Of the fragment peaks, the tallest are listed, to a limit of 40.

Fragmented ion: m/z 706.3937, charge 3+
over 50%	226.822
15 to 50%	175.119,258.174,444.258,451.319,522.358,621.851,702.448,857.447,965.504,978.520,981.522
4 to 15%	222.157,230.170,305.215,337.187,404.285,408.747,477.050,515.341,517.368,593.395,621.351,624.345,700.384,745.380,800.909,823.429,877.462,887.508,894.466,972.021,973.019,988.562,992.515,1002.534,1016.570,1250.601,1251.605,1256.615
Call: (tmtpro)-VIGQNEAVDAVSN(deam)AIRR
Confidence in the match: 98%
PTMs: a TMTpro tag on the N-terminus and deamidation on N13
Molecular formula: C83[13C]7H154N26[15N]2O30
Precursor error: +1.5 ppm
Bond coverage: 8 of 16
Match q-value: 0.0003
Measured neutral mass: 2116.159 Da
Order not shown by the fragments: G3-Q4, N5-A7, A10-N13, A14-R16
Fragment matches: 175.119 [y(1)] | 515.341 [y(4)] | 258.174 [y(4)++] | 887.508 [y(8)] | 444.258 [y(8)++] | 1002.534 [y(9)] | 800.909 [y(15)++] | 857.447 [y(16)++] | 404.285 [b(1)] | 517.368 [b(2)] | 702.448 [b(4)] | 1016.570 [b(7)] | 700.384 [parent-H2O+++] | 305.215 [cleaved tag]

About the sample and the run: Protease for the digest: trypsin. The measurements were made on Orbitrap Fusion Lumos.